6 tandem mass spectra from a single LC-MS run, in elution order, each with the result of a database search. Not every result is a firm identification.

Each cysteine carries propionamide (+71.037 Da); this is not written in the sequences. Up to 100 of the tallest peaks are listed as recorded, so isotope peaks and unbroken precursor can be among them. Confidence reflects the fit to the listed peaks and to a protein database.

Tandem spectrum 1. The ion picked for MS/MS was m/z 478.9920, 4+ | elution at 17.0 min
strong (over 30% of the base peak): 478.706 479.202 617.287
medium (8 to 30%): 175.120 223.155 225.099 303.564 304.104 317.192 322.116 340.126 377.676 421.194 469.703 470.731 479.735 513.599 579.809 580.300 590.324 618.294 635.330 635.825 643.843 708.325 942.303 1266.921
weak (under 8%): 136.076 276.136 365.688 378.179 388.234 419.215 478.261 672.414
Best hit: GGVGSPQRPTQEETTAAAR
Match confidence: tentative, 60%
Fragment ions: 175.12 is y1; 317.19 is y3; 388.23 is y4; 590.32 is y6

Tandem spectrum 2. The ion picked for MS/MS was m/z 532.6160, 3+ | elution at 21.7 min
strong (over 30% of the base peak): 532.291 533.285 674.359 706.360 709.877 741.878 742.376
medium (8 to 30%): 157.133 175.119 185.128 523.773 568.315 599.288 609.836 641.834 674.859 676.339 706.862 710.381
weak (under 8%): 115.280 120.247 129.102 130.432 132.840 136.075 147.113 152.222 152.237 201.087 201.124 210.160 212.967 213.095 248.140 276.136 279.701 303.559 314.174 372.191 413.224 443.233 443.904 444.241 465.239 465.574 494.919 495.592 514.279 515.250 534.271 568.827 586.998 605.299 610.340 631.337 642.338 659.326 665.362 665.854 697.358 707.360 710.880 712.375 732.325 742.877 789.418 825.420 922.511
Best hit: IAEM(+15.99)GRPILGEHTR
Match confidence: firm, 99%
Modifications: oxidation on M4
Molecular formula: C67H114N22O21S
Fragment ions: 175.12 is y1; 413.22 is y3; 599.29 is y5; 712.38 is y6; 922.51 is y8; 568.32 is y10++; 641.83 is y11++; 706.36 is y12++; 741.88 is y13++; 494.92 is y13+++; 185.13 is b2; 314.17 is b3; 609.84 is y11-CH4SO++; 674.36 is y12-CH4SO++; 697.36 is y12-H2O++; 709.88 is y13-CH4SO++; 157.13 is a2; 201.09 is AE internal; 610.34 is y11-CH4SO++ 13C; 642.34 is y11++ 13C; 674.86 is y12-CH4SO++ 13C; 706.86 is y12++ 13C; 707.36 is y12++ 13C2; 710.38 is y13-CH4SO++ 13C; 710.88 is y13-CH4SO++ 13C2; 742.38 is y13++ 13C; 742.88 is y13++ 13C2

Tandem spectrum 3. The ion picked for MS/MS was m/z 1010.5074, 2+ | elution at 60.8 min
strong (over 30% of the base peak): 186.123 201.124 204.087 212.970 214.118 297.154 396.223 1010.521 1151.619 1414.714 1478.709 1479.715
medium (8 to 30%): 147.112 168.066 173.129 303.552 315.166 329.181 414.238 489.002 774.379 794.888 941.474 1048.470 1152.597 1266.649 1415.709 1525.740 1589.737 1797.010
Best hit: NVTVQPDDPISFM(+15.99)QLTAK
Match confidence: good, 90%
Modifications: oxidation on M13
Molecular formula: C88H142N22O30S
Taxon: Bos taurus
Fragment ions: 147.11 is y1; 941.47 is y8; 1151.62 is y10; 1266.65 is y11; 1478.71 is y13; 214.12 is b2; 315.17 is b3; 414.24 is b4; 201.12 is y2-NH3; 1414.71 is y13-CH4SO; 1589.74 is y14-NH3; 794.89 is y14-H2O++; 297.15 is b3-H2O; 396.22 is b4-H2O; 186.12 is a2; 329.18 is TVQ internal; 1415.71 is y13-CH4SO 13C; 1479.72 is y13 13C

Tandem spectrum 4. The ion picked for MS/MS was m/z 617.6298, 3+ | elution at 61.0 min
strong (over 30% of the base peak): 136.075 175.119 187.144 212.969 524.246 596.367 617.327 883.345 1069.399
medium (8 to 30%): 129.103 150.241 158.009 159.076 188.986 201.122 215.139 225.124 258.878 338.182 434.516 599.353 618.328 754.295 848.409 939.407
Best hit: TLQLLNVGEEDDGEYR
Match confidence: good, 90%
Modifications: none
Molecular formula: C78H123N21O31
Taxon: Bos taurus
Fragment ions: 175.12 is y1; 338.18 is y2; 524.25 is y4; 754.30 is y6; 883.35 is y7; 1069.40 is y9; 215.14 is b2; 187.14 is a2; 136.08 is Y immonium

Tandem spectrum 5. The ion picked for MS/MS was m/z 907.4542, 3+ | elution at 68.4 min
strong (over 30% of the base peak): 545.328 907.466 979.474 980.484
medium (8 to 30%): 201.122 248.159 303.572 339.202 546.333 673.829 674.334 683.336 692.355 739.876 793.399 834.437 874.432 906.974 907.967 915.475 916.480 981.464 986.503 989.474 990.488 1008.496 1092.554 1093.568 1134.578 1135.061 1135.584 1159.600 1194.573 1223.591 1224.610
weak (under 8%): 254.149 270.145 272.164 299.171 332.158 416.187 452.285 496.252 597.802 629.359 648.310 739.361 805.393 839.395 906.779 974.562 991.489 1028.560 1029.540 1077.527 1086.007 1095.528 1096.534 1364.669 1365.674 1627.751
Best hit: GLQVVEHACSVTSLM(+15.99)LGDTM(+15.99)PSITK
Match confidence: good, 90%
Modifications: oxidation on M15 and oxidation on M20
Molecular formula: C114H194N30O40S3
Taxon: Bos taurus
Fragment ions: 248.16 is y2; 545.33 is y5; 692.36 is y6; 793.40 is y7; 979.47 is y18++; 299.17 is b3; 834.44 is b8; 1008.50 is b9; 1095.53 is b10; 1194.57 is b11; 597.80 is b11++; 648.31 is b12++; 990.49 is b9-H2O; 1077.53 is b10-H2O; 1364.67 is b13-H2O; 683.34 is b13-NH3++; 739.36 is b14-H2O++; 739.88 is b14-NH3++; 201.12 is VT internal; 546.33 is y5 13C; 991.49 is b9-H2O 13C; 1096.53 is b10 13C; 1365.67 is b13-H2O 13C

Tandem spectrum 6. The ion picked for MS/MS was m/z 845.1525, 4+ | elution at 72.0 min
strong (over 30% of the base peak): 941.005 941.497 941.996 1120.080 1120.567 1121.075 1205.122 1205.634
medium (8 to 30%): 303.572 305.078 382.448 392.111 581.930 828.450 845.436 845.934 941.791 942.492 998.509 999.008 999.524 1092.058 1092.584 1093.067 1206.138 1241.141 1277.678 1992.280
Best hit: (+42.01)-M(+15.99)DSSSSSSAAGLGSVDPQLQHFIEVETQKQR
Match confidence: good, 90%
Modifications: acetylation on the N-terminus and oxidation on M1
Molecular formula: C140H225N41O54S
Taxon: Bos taurus
Fragment ions: 1277.68 is y10; 828.45 is y13++; 941.01 is y15++; 998.51 is y16++; 1120.08 is y19++; 1205.12 is y21++; 305.08 is b2; 392.11 is b3; 999.01 is y16++ 13C; 1205.63 is y21++ 13C; 1206.14 is y21++ 13C2

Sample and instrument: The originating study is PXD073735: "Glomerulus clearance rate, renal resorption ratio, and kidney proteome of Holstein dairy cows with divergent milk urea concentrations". Material from Bos taurus was analysed. Experimental condition: strain: German Holstein; material: kidney cortex and medulla; medium: total mixed ration, 15% crude protein. Digestion of the proteins employed trypsin. Acquired on Q Exactive HF.